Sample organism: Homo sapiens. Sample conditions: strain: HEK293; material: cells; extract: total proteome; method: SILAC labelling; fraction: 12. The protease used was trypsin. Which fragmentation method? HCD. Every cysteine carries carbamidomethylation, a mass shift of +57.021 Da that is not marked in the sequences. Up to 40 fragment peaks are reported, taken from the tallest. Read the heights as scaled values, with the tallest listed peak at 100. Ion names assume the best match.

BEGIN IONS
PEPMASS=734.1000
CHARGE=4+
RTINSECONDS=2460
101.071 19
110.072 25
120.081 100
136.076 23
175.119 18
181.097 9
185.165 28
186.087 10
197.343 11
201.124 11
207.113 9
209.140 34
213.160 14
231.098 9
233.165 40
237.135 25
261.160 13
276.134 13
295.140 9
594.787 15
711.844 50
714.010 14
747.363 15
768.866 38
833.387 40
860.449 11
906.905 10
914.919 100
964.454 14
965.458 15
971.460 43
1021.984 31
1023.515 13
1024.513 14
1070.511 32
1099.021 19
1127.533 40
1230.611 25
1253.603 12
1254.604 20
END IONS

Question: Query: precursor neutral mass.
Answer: The calculation (m/z − 1.00728) × 4 returns 2932.371 Da.

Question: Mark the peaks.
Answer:
ion	m/z
y14²⁺	914.92
F immonium	120.08
y11²⁺	711.84
y15²⁺	971.46
a2	233.17
y19²⁺	1127.53
y13²⁺	833.39
y12²⁺	768.87
y17²⁺	1070.51
y16²⁺	1021.98
H immonium	110.07
Y immonium	136.08
Q immonium	101.07
y18²⁺	1099.02
y1	175.12
y9²⁺	594.79
y17³⁺	714.01
internal FQ	276.13
b2	261.16
internal QG	186.09

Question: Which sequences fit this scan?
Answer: IFQGSFGGPTLYENPHYQSPNMHRR
Estimated probability: 0.90

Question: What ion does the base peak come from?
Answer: m/z 914.919 represents y14²⁺, namely the last 14 residues (YENPHYQSPNMHRR), charge 2+.

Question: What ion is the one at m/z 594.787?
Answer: m/z 594.787 corresponds to y9²⁺, i.e. the last 9 residues (YQSPNMHRR), charge 2+.

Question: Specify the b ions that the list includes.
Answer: b2.

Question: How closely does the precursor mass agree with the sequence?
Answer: A theoretical m/z of 734.1030 puts the error at -4.0 ppm.